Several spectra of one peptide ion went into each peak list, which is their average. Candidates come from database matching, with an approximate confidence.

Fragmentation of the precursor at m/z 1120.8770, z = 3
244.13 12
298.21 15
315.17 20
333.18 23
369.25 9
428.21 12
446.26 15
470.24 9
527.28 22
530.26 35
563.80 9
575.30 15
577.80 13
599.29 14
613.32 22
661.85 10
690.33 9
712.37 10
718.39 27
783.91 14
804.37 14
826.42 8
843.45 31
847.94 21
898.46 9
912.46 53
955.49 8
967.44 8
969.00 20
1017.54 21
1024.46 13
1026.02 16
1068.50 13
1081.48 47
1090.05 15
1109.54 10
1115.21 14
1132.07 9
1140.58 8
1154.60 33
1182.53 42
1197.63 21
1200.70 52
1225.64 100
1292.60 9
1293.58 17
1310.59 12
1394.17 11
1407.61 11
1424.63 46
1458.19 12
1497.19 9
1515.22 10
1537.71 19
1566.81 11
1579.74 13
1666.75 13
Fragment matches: 333.18 -> y3; 446.26 -> y4; 575.30 -> y5; 690.33 -> y6; 804.37 -> y7; 967.44 -> y8; 1024.46 -> y9; 1081.48 -> y10; 1182.53 -> y11; 1310.59 -> y12; 1424.63 -> y13; 1537.71 -> y14; 1666.75 -> y15; 1068.50 -> y19^2; 298.21 -> b3; 369.25 -> b4; 1017.54 -> b9; 1154.60 -> b10; 577.80 -> b10^2; 1225.64 -> b11; 613.32 -> b11^2; 661.85 -> b12^2; 718.39 -> b13^2; 1566.81 -> b14; 783.91 -> b14^2; 847.94 -> b15^2; 912.46 -> b16^2; 969.00 -> b17^2; 1026.02 -> b18^2; 1090.05 -> b19^2; 1140.58 -> b20^2; 1458.19 -> b26^2; 315.17 -> y3-18; 1407.61 -> y13-17; 1579.74 -> y28-18^2; 1132.07 -> b20-17^2; 1197.63 -> a11; 1115.21 -> precursor-17^3; 470.24 -> internal-PLMQ; 599.29 -> internal-PLMQE; 712.37 -> internal-PLMQEI
Leading candidate: ALLAYVDRDHAPLMQEINQTGGYNDEIEGK
Est. probability: 99%
Mods: none
Chemical formula: C145H226N40O50S
Theoretical neutral mass: 3359.6092 Da
Intensity explained: 76%
Protein's organism: Escherichia coli

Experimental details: The biological material was derived from Escherichia coli. Fragmentation mode: HCD.